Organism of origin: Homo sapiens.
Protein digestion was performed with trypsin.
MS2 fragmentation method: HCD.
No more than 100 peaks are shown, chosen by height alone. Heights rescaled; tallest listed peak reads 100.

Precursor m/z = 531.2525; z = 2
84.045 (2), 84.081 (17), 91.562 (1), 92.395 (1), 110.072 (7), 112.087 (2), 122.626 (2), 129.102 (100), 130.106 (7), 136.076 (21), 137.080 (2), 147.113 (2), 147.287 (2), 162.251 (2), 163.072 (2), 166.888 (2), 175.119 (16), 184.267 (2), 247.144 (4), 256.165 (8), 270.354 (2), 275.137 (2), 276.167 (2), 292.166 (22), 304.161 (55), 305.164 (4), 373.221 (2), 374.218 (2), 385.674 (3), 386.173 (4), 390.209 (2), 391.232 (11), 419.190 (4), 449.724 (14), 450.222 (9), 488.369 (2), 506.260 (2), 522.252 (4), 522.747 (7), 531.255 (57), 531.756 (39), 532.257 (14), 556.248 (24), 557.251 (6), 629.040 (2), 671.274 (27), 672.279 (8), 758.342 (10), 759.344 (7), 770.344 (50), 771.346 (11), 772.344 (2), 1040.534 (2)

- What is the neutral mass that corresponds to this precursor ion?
  In daltons, 1060.490, from (m/z − 1.00728) × 2.

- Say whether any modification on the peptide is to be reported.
  None to report.

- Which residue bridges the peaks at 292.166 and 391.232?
  The distance between the peaks is 99.066, which fits the residue mass of valine (V), 99.068.

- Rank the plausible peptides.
  YKVDHDER - 0.99

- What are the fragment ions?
  - y1, 175.119
- y2, 304.161
- y3, 419.190
- y4, 556.248
- y5, 671.274
- y6, 770.344
- y6^2+, 385.674
- y7^2+, 449.724
- b2, 292.166
- b3, 391.232
- b4, 506.260
- b6, 758.342
- b2-17, 275.137
- b3-18, 373.221
- prec-18^2+, 522.252
- prec-17^2+, 522.747
- prec^2+, 531.255
- immonium E-18, 84.045
- immonium K-17, 84.081
- immonium H, 110.072
- immonium R-17, 112.087
- immonium Y, 136.076
- immonium Y M+1, 137.080
- y2 M+1, 305.164
- y7^2+ M+1, 450.222
- prec^2+ M+1, 531.756
- prec^2+ M+2, 532.257
- y4 M+1, 557.251
- y5 M+1, 672.279
- b6 M+1, 759.344
- y6 M+1, 771.346
- y6 M+2, 772.344

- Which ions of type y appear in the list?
  y1, y2, y3, y4, y5, y6 and y7.